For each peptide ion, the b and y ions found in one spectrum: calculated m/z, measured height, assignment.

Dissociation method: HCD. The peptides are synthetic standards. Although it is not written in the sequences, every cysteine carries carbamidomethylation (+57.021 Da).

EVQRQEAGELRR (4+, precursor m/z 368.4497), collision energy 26
1) 630.368; 2 "y5"
2) 479.757; 12 "y8(2+)"
3) 447.916; 14 "y11(3+)"
4) 415.728; 24 "y7(2+)"
5) 414.894; 100 "y10(3+)"
6) 372.207; 85 "y9(3+)"
7) 351.206; 68 "y6(2+)"
8) 315.688; 22 "y5(2+)"
9) 229.118; 2 "b2"
10) 222.656; 29 "y3(2+)"
11) 175.119; 8 "y1"

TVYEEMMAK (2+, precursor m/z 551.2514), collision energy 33
1) 1000.448; 4 "y8"
2) 901.379; 100 "y7"
3) 738.316; 27 "y6"
4) 609.273; 29 "y5"
5) 480.231; 17 "y4"
6) 451.193; 2 "y7(2+)"
7) 349.190; 19 "y3"
8) 218.150; 13 "y2"
9) 201.123; 36 "b2"
10) 147.113; 22 "y1"

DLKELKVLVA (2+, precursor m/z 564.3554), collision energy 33
1) 1038.656; 2 "b9"
2) 939.587; 22 "b8"
3) 899.592; 10 "y8"
4) 826.503; 32 "b7"
5) 771.497; 19 "y7"
6) 727.435; 17 "b6"
7) 642.455; 12 "y6"
8) 599.340; 38 "b5"
9) 529.371; 11 "y5"
10) 519.832; 17 "b9(2+)"
11) 506.842; 26 "y9(2+)"
12) 486.256; 41 "b4"
13) 470.297; 69 "b8(2+)"
14) 450.300; 75 "y8(2+)"
15) 413.755; 35 "b7(2+)"
16) 401.276; 2 "y4"
17) 364.221; 5 "b6(2+)"
18) 357.213; 14 "b3"
19) 302.207; 8 "y3"
20) 229.118; 32 "b2"
21) 189.123; 100 "y2"

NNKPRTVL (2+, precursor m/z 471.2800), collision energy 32
1) 827.510; 5 "y7"
2) 810.458; 3 "b7"
3) 713.467; 22 "y6"
4) 711.390; 1 "b6"
5) 585.372; 100 "y5"
6) 488.319; 3 "y4"
7) 414.259; 5 "y7(2+)"
8) 357.237; 5 "y6(2+)"
9) 356.198; 3 "b6(2+)"
10) 231.170; 1 "y2"
11) 229.093; 7 "b2"
12) 132.102; 6 "y1"